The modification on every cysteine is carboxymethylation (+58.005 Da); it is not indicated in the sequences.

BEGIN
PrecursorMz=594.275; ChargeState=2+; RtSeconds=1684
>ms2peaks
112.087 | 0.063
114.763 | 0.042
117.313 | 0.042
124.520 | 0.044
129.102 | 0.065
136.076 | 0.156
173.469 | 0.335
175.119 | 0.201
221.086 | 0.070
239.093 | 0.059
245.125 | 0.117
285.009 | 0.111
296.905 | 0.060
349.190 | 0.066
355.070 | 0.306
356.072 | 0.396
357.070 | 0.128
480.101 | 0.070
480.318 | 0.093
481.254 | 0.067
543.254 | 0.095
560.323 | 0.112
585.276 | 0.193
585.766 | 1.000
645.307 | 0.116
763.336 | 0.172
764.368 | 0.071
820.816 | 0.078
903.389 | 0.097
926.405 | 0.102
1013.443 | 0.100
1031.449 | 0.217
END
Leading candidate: RQEEGYYSR
Confidence: very strong
Elemental formula: C50H74N16O18 | Source protein: Afadin (AFDN, P55196) | Protein positions: 1651-1659 | Precursor neutral mass: 1186.535 Da | Order not fixed by the main ion series: G5-Y6
Fragment ions: 112.087 immonium R-NH3 | 136.076 immonium Y | 175.119 y1 | 245.125 y2-NH3 | 543.254 b4 | 585.276 p-H2O++ | 585.766 p-NH3++ | 645.307 y5 | 763.336 b6 | 903.389 y7 | 926.405 b7 | 1013.443 b8 | 1031.449 y8

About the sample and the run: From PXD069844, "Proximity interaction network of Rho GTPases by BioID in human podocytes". The sample was obtained from Homo sapiens. Sample details: material: immortalized podocytes, streptavidin pulldown; treatment: BioID bait Cdc42; genotype: wild type. Digest: trypsin. Spectra were acquired on Orbitrap Fusion.